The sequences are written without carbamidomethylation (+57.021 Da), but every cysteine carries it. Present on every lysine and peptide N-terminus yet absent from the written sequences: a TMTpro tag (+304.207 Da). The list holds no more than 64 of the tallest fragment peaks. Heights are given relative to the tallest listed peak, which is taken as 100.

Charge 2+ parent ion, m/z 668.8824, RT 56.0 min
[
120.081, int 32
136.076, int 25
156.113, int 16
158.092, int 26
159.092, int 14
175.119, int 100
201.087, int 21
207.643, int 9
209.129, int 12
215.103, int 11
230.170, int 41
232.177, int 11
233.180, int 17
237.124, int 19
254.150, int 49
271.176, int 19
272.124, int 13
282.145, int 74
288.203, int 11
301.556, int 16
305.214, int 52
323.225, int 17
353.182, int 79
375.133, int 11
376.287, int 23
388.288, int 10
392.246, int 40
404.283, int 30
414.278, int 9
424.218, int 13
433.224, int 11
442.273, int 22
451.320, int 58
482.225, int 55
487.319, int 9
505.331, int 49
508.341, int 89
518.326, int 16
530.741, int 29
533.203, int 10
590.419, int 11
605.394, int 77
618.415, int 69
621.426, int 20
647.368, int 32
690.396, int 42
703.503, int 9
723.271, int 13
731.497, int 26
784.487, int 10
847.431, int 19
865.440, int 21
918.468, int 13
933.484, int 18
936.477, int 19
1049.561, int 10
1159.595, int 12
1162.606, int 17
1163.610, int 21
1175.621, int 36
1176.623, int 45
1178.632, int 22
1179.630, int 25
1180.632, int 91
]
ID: VNEMSAILR
Confidence: near certain, 99%
Chemical formula: C51[13C]7H102N14[15N]2O17S
Monoisotopic mass: 1335.7505 Da
Error: -0.2 ppm
Source protein: BLOC-1-related complex subunit 5 (Borcs5, F7EXS9)
Location: 149-157
Species: Rattus norvegicus
Residues whose order the peaks leave open: M4-S5
Peak identities: y_1-NH3 = 158.092, y_1 = 175.119, y_2-NH3 = 271.176, y_2 = 288.203, cleaved tag = 305.214, internal NEM = 375.133, a_1 = 376.287, b_1 = 404.283, b_2 = 518.326, b_3 = 647.368, y_6 = 690.396, b_5-H2O = 847.431, b_5 = 865.440, b_6-H2O = 918.468, y_8 = 933.484, b_6 = 936.477, b_7 = 1049.561

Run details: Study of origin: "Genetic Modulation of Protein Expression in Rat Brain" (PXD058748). Sample: Rattus norvegicus. Experimental condition: material: whole brain. Proteins were digested with trypsin. Instrument: Orbitrap Fusion (fragmentation by HCD).